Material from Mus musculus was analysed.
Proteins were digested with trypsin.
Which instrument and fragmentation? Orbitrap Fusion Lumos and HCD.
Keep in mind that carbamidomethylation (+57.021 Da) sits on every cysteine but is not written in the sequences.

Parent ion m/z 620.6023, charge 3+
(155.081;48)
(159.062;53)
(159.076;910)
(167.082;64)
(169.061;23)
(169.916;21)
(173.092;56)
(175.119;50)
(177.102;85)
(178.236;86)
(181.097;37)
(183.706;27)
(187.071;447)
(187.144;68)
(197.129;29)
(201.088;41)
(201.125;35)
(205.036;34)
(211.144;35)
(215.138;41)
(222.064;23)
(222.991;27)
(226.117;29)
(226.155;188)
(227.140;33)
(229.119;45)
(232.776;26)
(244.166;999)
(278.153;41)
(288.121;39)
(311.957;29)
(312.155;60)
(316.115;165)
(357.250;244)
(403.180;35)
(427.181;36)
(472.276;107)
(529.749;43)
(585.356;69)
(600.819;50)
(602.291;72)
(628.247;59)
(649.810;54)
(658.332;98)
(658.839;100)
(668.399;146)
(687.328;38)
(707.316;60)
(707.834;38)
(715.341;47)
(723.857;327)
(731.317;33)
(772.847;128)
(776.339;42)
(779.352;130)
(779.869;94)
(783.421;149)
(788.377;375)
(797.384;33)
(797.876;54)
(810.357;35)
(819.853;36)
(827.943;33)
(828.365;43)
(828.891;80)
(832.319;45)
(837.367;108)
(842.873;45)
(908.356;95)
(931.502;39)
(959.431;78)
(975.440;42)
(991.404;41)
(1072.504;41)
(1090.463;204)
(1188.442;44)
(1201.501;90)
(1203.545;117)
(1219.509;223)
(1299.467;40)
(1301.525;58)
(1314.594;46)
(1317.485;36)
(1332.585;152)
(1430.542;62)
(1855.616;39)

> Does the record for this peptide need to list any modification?
Modified: yes (phosphorylation on T10).

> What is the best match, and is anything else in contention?
DAEMDRNFDT(ph)LDLPK [almost certain]

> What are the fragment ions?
{"a2": 159.08, "b2-H2O": 169.06, "int AE-CO": 173.09, "b2": 187.07, "int AE": 201.09, "int LD-CO": 201.13, "int LP": 211.14, "y2-H2O": 226.16, "y2-NH3": 227.14, "int LD": 229.12, "y2": 244.17, "a3": 288.12, "b3": 316.12, "y3": 357.25, "y4": 472.28, "y5": 585.36, "y10-H3PO4²⁺": 600.82, "y10²⁺": 649.81, "y11-H3PO4²⁺": 658.33, "y11-H3PO4²⁺ 13C": 658.84, "y6-H3PO4": 668.40, "y11²⁺": 707.32, "y12-H3PO4²⁺": 723.86, "y12²⁺": 772.85, "y7-H3PO4": 783.42, "y13-H3PO4²⁺": 788.38, "y13-H2O²⁺": 828.37, "b7": 832.32, "y13²⁺": 837.37}

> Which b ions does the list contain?
b2, b3 and b7.

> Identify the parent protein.
Splicing regulator ARVCF (Arvcf, P98203), residues 634 to 648.

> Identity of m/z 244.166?
The m/z 244.166 peak is y2, meaning the last 2 residues (PK), charge 1+.